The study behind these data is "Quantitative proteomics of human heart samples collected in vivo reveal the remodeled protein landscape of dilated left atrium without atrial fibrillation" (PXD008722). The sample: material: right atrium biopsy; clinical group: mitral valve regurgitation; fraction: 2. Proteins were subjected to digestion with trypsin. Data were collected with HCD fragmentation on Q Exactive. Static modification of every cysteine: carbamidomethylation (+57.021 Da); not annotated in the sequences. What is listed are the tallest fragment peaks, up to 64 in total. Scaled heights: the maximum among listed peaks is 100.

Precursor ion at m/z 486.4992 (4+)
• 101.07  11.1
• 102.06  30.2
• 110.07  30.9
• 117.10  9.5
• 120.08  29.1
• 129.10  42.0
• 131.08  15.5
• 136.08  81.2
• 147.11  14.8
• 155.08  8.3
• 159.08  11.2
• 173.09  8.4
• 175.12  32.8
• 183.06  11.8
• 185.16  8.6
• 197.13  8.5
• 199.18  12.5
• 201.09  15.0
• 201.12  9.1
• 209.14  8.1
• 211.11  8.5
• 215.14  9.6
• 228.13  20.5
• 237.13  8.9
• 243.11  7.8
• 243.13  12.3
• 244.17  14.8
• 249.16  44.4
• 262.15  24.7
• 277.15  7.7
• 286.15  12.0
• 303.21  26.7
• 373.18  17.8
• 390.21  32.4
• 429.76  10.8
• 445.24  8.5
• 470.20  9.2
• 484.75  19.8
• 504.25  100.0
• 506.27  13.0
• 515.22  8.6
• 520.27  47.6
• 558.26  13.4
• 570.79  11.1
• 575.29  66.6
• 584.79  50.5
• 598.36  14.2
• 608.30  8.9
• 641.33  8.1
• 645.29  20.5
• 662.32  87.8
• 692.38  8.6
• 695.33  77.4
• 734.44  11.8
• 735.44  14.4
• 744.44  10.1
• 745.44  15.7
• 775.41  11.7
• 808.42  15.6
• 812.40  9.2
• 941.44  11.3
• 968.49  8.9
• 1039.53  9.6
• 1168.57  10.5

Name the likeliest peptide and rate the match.
VQKHQAFEAELSANQSR, probability 0.99

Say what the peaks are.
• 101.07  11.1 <imm(Q)>
• 102.06  30.2 <imm(E)>
• 110.07  30.9 <imm(H)>
• 117.10  9.5 <none>
• 120.08  29.1 <imm(F)>
• 129.10  42.0 <none>
• 131.08  15.5 <internal SA-CO>
• 136.08  81.2 <none>
• 147.11  14.8 <none>
• 155.08  8.3 <none>
• 159.08  11.2 <internal SA>
• 173.09  8.4 <internal EA-CO>
• 175.12  32.8 <y1>
• 183.06  11.8 <none>
• 185.16  8.6 <none>
• 197.13  8.5 <none>
• 199.18  12.5 <none>
• 201.09  15.0 <internal EA>
• 201.12  9.1 <internal LS>
• 209.14  8.1 <none>
• 211.11  8.5 <b2-NH3>
• 215.14  9.6 <internal EL-CO>
• 228.13  20.5 <b2>
• 237.13  8.9 <none>
• 243.11  7.8 <internal NQ>
• 243.13  12.3 <internal EL>
• 244.17  14.8 <none>
• 249.16  44.4 <none>
• 262.15  24.7 <y2>
• 277.15  7.7 <none>
• 286.15  12.0 <none>
• 303.21  26.7 <none>
• 373.18  17.8 <y3-NH3>
• 390.21  32.4 <y3>
• 429.76  10.8 <none>
• 445.24  8.5 <none>
• 470.20  9.2 <none>
• 484.75  19.8 <b8++>
• 504.25  100.0 <y4>
• 506.27  13.0 <none>
• 515.22  8.6 <none>
• 520.27  47.6 <b9++>
• 558.26  13.4 <y5-NH3>
• 570.79  11.1 <none>
• 575.29  66.6 <y5>
• 584.79  50.5 <b10++>
• 598.36  14.2 <none>
• 608.30  8.9 <none>
• 641.33  8.1 <b11++>
• 645.29  20.5 <y6-NH3>
• 662.32  87.8 <y6>
• 692.38  8.6 <b6>
• 695.33  77.4 <none>
• 734.44  11.8 <none>
• 735.44  14.4 <none>
• 744.44  10.1 <none>
• 745.44  15.7 <none>
• 775.41  11.7 <y7>
• 808.42  15.6 <none>
• 812.40  9.2 <none>
• 941.44  11.3 <none>
• 968.49  8.9 <b8>
• 1039.53  9.6 <b9>
• 1168.57  10.5 <b10>

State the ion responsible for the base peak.
The peak at m/z 504.25 comes from y4, that is, the last 4 residues (NQSR), charge 1+.

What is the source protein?
Spectrin alpha chain, non-erythrocytic 1 (SPTAN1, Q13813), residues 611 to 627.

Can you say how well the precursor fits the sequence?
The expected m/z is 486.4987, making the error +1.0 ppm.